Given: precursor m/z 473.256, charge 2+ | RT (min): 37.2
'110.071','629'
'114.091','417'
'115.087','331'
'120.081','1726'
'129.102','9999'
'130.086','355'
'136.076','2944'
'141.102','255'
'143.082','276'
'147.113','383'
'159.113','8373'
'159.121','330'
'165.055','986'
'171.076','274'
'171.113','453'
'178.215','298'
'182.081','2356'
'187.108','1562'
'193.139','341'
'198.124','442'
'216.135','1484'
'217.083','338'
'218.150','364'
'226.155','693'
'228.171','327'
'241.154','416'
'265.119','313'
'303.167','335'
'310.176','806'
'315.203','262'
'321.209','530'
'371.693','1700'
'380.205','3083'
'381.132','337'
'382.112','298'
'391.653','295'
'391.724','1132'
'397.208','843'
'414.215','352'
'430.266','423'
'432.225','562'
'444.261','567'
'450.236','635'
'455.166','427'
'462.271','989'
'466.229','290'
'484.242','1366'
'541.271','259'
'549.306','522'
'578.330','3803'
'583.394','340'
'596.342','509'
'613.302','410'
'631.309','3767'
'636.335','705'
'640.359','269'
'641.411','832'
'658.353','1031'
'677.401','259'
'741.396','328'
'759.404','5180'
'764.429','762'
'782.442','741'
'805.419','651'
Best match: SVKFSSKY (prob. 99%)
Modifications: none
Elemental formula: C44H68N10O13
Monoisotopic mass: 944.4967 Da
Explained intensity: 58%
Backbone bonds with an ion: 6 of 7
Protein's organism: Homo sapiens
Order not fixed by the main ion series: S1-V2
Peaks accounted for: 120.081 (Imm-F); 136.076 (Imm-Y); 159.113 (a2); 182.081 (y1); 187.108 (b2); 198.124 (internal SK-18); 216.135 (internal SK); 228.171 (internal VK); 303.167 (internal SSK); 310.176 (y2); 315.203 (b3); 371.693 (y6-17^2+); 380.205 (y6^2+); 397.208 (y3); 444.261 (b4-18); 450.236 (internal KFSS); 462.271 (b4); 466.229 (y4-18); 484.242 (y4); 549.306 (b5); 613.302 (y5-18); 631.309 (y5); 636.335 (b6); 741.396 (y6-18); 759.404 (y6); 764.429 (b7)

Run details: Sample organism: Homo sapiens. Experimental condition: extract: HLA-I bound peptides (immunoprecipitation). The peptides under study were measured in the absence of a protease digestion step. Recorded with HCD fragmentation (instrument: Orbitrap Fusion Lumos).